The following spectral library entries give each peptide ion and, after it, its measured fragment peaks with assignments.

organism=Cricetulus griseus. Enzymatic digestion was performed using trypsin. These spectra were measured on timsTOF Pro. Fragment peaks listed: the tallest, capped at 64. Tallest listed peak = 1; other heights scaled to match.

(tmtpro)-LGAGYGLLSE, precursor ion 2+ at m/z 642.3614
119.050 [0.086]
136.077 [1.000] (imm Y)
147.113 [0.038]
148.063 [0.333] (y1)
149.061 [0.031]
155.115 [0.077]
169.113 [0.040]
170.045 [0.036]
173.131 [0.121]
183.116 [0.024]
193.099 [0.072]
197.114 [0.015]
199.083 [0.023]
203.104 [0.033]
217.087 [0.030]
235.093 [0.073] (y2)
239.103 [0.202]
249.214 [0.033]
253.243 [0.523]
255.251 [0.707]
259.264 [0.636]
261.095 [0.021]
261.272 [0.695]
265.284 [0.785]
275.159 [0.043]
285.232 [0.045]
341.141 [0.082]
357.166 [0.025]
357.334 [0.026]
360.173 [0.018]
369.726 [0.035]
371.227 [0.025] (internal-GLLS)
391.309 [0.023]
418.303 [0.051] (b1)
429.175 [0.022]
451.318 [0.048]
475.323 [0.032] (b2)
479.272 [0.021]
546.278 [0.016]
546.359 [0.096] (b3)
564.401 [0.054]
565.307 [0.022]
602.377 [0.021]
603.378 [0.494] (b4)
660.421 [0.013]
677.344 [0.064]
707.438 [0.015]
717.448 [0.019]
738.445 [0.070] (a5)
747.452 [0.018]
766.439 [0.182] (b5)
768.483 [0.019]
779.481 [0.026]
822.458 [0.050]
823.462 [0.877] (b6)
833.475 [0.017]
838.515 [0.013]
908.555 [0.116] (a7)
927.554 [0.057]
929.527 [0.015]
936.550 [0.225] (b7)
952.455 [0.013]
1090.643 [0.014]
1389.857 [0.020]
P(correct): 99%

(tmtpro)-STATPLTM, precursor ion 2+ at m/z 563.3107
110.071 [0.073]
125.057 [0.037]
136.080 [0.047]
143.109 [0.032]
145.098 [0.032]
150.061 [0.193] (y1)
152.110 [0.036]
159.093 [0.036]
162.098 [0.026]
167.046 [0.024]
171.111 [0.036]
179.157 [0.068]
190.054 [0.071]
207.100 [0.066]
239.136 [0.179]
251.111 [0.051] (y2)
253.245 [0.782]
257.256 [0.766]
261.270 [0.827]
265.284 [1.000]
283.226 [0.039]
305.214 [0.064] (intact tag)
309.156 [0.032]
312.215 [0.042]
345.233 [0.036]
360.260 [0.030]
365.292 [0.084]
392.248 [0.059] (b1)
408.285 [0.024]
421.286 [0.039]
436.254 [0.067]
443.228 [0.059] (y4-H2O)
451.316 [0.050]
461.260 [0.036]
465.314 [0.024]
471.783 [0.026]
493.296 [0.270] (b2)
507.282 [0.035]
530.276 [0.028]
536.338 [0.108] (a3)
548.175 [0.037]
561.316 [0.030]
580.270 [0.040]
592.353 [0.026]
608.835 [0.045]
620.354 [0.050]
621.354 [0.224]
629.369 [0.025]
633.332 [0.040] (y6)
637.380 [0.142]
638.398 [0.026]
644.328 [0.040]
647.369 [0.452] (b4-H2O)
651.351 [0.053]
653.356 [0.027]
665.378 [0.797] (b4)
727.416 [0.033]
762.431 [0.081] (b5)
847.514 [0.032]
850.480 [0.025]
876.541 [0.062]
897.524 [0.047]
914.517 [0.029]
1087.471 [0.033]
P(correct): 98%

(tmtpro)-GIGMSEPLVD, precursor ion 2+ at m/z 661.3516
104.053 [0.042] (imm M)
110.072 [0.020]
119.061 [0.046]
137.071 [0.027]
143.115 [0.019]
159.063 [0.024]
161.079 [0.030]
183.150 [0.204]
189.073 [0.013]
199.088 [0.074]
203.104 [0.053]
209.110 [0.025]
225.114 [0.022]
228.105 [0.024]
229.133 [0.020]
253.244 [0.443]
257.256 [0.399]
259.262 [0.618]
263.277 [0.643]
265.284 [0.487]
269.129 [0.014]
271.144 [0.033]
314.136 [0.028] (internal-SEP)
349.254 [0.022]
361.187 [0.024]
362.239 [0.025] (b1)
363.239 [0.032]
366.705 [0.052]
369.322 [0.023]
423.288 [0.018]
443.250 [0.039] (y4)
447.323 [0.020] (a2)
475.322 [0.103] (b2)
504.347 [0.014] (a3)
509.270 [0.013]
532.342 [0.257] (b3)
535.242 [0.017]
548.349 [0.023]
562.806 [0.019]
585.333 [0.014]
593.303 [0.013]
635.387 [0.084] (a4)
636.400 [0.020]
663.380 [0.282] (b4)
694.294 [0.014]
721.413 [0.022]
732.400 [0.115] (b5-H2O)
735.423 [0.013]
750.413 [0.337] (b5)
753.410 [0.021]
768.309 [0.014]
774.867 [0.012]
777.240 [0.017]
834.446 [0.035]
851.462 [0.171] (a6)
853.457 [0.013]
861.446 [0.053] (b6-H2O)
878.466 [0.052]
879.367 [0.012]
879.456 [1.000] (b6)
1062.598 [0.027]
1089.598 [0.022] (b8)
1698.846 [0.019]
1724.913 [0.020]
P(correct): 99%